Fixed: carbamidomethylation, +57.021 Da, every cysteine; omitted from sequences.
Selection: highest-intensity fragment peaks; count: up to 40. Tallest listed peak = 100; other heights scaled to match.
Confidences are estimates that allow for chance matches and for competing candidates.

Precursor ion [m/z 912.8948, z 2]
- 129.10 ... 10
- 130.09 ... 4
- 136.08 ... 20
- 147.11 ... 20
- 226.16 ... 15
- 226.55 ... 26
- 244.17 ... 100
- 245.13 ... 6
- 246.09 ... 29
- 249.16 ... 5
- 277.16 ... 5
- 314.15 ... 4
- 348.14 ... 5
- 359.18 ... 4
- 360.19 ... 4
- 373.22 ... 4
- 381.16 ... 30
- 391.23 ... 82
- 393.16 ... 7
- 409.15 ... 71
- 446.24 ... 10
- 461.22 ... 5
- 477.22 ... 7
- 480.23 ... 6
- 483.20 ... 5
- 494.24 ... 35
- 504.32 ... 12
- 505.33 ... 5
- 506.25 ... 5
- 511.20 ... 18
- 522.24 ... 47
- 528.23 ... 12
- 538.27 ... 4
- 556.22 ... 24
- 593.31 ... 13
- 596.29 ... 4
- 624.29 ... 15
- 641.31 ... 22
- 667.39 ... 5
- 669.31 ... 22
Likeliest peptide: VLM(+15.99)LITDM(+15.99)CSMYCR
Estimated confidence: unlikely, 35%
Also possible: VLM(+15.99)LITDMCSM(+15.99)YCR [unlikely, 15%]; VLMLITDM(+15.99)CSM(+15.99)YCR [unlikely, 10%]
The site of the modification is ambiguous.
Marked peaks, taking the likeliest candidate: [(136.08, "imm Y"), (360.19, "b3")]

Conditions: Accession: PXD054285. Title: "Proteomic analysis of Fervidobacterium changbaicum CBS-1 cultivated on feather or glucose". organism=Fervidobacterium changbaicum. Comparative shotgun proteomics of the thermophilic bacterium Fervidobacterium changbaicum CBS-1 grown anaerobically on chicken feather or glucose as sole carbon source. Cellular proteome and exoproteome were analysed to find enzymes involved in feather keratin degradation. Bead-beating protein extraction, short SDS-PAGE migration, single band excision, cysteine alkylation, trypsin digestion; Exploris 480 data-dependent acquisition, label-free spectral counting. Experimental condition: strain: CBS-1; genome: CP026721. Proteins were subjected to digestion with trypsin. Mass spectrometer: Orbitrap Exploris 480.